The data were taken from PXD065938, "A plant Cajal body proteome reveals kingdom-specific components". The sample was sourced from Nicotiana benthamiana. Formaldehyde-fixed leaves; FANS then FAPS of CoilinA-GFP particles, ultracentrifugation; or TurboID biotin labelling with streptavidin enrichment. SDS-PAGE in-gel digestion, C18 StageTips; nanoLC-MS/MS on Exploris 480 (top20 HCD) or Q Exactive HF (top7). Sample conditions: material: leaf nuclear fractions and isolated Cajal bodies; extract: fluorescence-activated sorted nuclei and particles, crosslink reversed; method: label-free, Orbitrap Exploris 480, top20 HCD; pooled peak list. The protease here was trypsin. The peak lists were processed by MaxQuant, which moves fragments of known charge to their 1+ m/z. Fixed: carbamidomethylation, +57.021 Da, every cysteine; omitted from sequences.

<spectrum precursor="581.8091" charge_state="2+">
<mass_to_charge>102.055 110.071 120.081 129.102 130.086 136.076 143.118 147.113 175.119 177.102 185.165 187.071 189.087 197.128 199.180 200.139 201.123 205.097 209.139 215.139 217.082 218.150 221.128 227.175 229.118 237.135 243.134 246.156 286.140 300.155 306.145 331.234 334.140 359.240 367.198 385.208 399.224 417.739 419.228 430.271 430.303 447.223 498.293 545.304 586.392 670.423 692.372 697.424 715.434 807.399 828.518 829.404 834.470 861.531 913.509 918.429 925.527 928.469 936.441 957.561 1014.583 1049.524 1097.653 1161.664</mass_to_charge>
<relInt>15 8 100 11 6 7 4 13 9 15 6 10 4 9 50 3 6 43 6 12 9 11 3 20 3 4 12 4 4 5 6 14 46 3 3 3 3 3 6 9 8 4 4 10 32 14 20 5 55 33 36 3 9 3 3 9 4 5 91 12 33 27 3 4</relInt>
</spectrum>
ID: ILEDFDAIAR (prob. 99%)
Molecular formula: C52H83N13O17
Intensity explained: 52%
Cleavages seen: 8 of 9
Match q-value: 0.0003
Precursor neutral mass: 1161.604 Da
Order taken from the database: D6-A7
Peak labels:
102.055,imm E
120.081,imm F
175.119,y_1
187.071,internal-DA
199.180,a_2
215.139,internal-LE-CO
227.175,b_2
243.134,internal-LE
246.156,y_2
300.155,internal-DAI
334.140,internal-FDA
359.240,y_3
447.223,internal-FDAI
545.304,y_5
692.372,y_6
807.399,y_7
918.429,y_8-H2O
936.441,y_8
1049.524,y_9